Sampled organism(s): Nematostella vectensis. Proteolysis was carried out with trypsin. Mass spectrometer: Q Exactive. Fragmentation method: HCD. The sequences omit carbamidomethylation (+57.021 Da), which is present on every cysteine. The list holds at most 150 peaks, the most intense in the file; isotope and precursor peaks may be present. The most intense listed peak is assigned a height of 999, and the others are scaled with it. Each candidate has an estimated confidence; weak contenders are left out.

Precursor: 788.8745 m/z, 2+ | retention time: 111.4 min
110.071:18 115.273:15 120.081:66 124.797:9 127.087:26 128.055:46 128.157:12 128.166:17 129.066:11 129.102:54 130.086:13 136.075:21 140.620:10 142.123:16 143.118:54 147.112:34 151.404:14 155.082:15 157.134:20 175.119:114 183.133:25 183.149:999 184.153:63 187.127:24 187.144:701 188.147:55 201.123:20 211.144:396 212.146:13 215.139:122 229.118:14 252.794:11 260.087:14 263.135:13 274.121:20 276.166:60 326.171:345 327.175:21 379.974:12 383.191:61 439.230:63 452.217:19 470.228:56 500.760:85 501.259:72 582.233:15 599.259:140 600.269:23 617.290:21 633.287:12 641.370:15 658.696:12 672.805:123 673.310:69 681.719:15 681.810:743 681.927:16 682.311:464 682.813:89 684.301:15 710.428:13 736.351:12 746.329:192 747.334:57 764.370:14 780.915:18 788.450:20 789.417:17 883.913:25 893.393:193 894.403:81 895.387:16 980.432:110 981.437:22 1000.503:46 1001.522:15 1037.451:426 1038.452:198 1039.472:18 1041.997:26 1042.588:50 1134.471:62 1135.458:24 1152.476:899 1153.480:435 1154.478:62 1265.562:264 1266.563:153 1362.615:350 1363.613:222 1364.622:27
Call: TIPLDGSFFCYTR
Match probability: 0.99
Theoretical neutral mass: 1575.7392 Da | Mass error: -3.0 ppm | Share of listed intensity explained: 89% | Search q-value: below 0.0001 | Organism: Nematostella vectensis | Order not shown by the fragments: T1-I2
Fragment ions:
183.149 → internal IP-CO
1152.476 → y(9)
681.810 → y(11)²⁺
187.144 → a(2)
682.311 → y(11)²⁺+i
1153.480 → y(9)+i
1037.451 → y(8)
211.144 → internal IP
1362.615 → y(11)
326.171 → internal PLD
1265.562 → y(10)
1363.613 → y(11)+i
1038.452 → y(8)+i
893.393 → y(6)
746.329 → y(5)
1266.563 → y(10)+i
599.259 → y(4)
672.805 → y(11)-H2O²⁺
215.139 → b(2)
175.119 → y(1)
980.432 → y(7)
682.813 → y(11)²⁺+2i
894.403 → y(6)+i
673.310 → y(11)-H2O²⁺+i
120.081 → imm. F
184.153 → internal IP-CO+i
439.230 → y(3)
1134.471 → y(9)-H2O
1154.478 → y(9)+2i
383.191 → internal PLDG
276.166 → y(2)
747.334 → y(5)+i
470.228 → internal PLDGS
188.147 → a(2)+i
1364.622 → y(11)+2i
1135.458 → y(9)-NH3
981.437 → y(7)+i
617.290 → internal PLDGSF
327.175 → internal PLD+i
136.075 → imm. Y
201.123 → internal LD-CO
582.233 → y(4)-NH3
260.087 → internal DGS
229.118 → internal LD
212.146 → internal IP+i
633.287 → y(10)²⁺